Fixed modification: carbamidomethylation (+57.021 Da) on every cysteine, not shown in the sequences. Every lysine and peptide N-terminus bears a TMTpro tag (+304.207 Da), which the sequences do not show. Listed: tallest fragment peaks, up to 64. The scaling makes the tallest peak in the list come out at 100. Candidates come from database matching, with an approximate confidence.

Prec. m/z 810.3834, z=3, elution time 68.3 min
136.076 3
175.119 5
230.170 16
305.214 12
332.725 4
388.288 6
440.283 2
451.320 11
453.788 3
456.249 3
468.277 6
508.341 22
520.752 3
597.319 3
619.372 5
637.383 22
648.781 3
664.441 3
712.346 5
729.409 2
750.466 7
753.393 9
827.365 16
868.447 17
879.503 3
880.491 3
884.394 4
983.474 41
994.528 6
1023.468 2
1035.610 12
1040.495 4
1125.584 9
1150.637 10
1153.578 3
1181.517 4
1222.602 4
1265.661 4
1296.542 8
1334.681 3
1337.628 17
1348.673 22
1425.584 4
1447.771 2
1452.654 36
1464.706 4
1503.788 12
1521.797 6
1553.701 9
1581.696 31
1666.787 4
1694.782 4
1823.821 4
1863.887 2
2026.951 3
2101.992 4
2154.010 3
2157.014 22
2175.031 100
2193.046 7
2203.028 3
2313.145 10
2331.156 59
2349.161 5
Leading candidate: RYEDDGIS(ph)DDEIEGK
Probability: 90%
Alternative assignments: none in contention
Formula: C87[13C]14H160N21[15N]4O41P; Calculated mass: 2428.1292 Da; Error: -0.4 ppm; Cleavages seen: 10 of 14; Precursor neutral mass: 2428.128 Da; Order not shown by the fragments: R1-D4, S8-D9
Peak assignments: 983.474 [b5+], 1452.654 [b10-H3PO4+], 1581.696 [b11-H3PO4+], 508.341 [y2+], 637.383 [y3+], 1337.628 [b9-H3PO4+], 868.447 [b4+], 305.214 [tag ion], 451.320 [y1+], 1125.584 [a7+], 750.466 [y4+], 994.528 [y6+], 619.372 [y3-H2O+], 1222.602 [b8-H3PO4+], 1823.821 [b13-H3PO4+], 1694.782 [b12-H3PO4+], 1040.495 [b6+], 520.752 [b6++], 879.503 [y5+], 136.076 [immonium Y], 1153.578 [b7+], 1023.468 [b6-NH3+]

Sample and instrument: Sample: Mus musculus. Sample details: material: chondrocytes; extract: phosphopeptide enriched (Fe-NTA); fraction: 05. Digestion was done with trypsin. Source instrument: Orbitrap Fusion Lumos.